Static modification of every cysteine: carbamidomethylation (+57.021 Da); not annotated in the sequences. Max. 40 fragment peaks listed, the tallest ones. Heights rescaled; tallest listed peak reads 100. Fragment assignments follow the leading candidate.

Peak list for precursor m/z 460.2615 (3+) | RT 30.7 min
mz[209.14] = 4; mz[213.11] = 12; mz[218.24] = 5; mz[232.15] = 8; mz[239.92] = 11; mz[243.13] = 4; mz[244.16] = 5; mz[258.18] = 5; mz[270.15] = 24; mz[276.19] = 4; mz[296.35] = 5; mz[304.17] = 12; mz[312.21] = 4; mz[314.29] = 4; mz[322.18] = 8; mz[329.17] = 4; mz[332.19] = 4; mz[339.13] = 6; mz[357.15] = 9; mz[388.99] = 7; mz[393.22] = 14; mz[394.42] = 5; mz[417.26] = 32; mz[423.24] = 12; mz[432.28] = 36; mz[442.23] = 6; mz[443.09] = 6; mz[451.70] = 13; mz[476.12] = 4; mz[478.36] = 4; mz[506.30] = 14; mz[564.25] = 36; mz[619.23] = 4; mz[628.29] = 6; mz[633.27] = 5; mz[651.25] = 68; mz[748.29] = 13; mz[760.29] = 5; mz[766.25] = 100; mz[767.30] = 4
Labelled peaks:
276.19 y2+ +EK
760.29 y6+
633.27 y11++
322.18 b3+ +LAH
393.22 b4+ +A
506.30 b5+ +I
258.18 y2-H2O+
628.29 y5-NH3+
304.17 b3-H2O+
Proposed peptide: LAHAILDQQLEK, probability 0.90
Modified residues: none; Elemental formula: C61H103N17O19; Calculated mass: 1377.7616 Da; Explained intensity: 14%; From protein: Uncharacterized RNA pseudouridine synthase YhcT (yhcT, P54604); Protein positions: 152-163; Species: Bacillus subtilis; Precursor neutral mass: 1377.763 Da; Residues the ladder does not order: A2-H3, D7-L10, E11-K12

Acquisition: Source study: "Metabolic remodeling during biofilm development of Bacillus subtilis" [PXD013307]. Organism of origin: Bacillus subtilis subsp. subtilis NCIB 3610 = ATCC 6051 = DSM 10. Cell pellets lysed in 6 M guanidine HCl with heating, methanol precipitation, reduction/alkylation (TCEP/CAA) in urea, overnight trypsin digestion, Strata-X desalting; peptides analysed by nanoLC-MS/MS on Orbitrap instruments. The sample: strain: NCIB 3610; material: pellicle biofilm cells; time: 32 h. Digest: trypsin. Fragmentation was done with HCD. Fragment masses are of low resolution, good to about 0.5 m/z.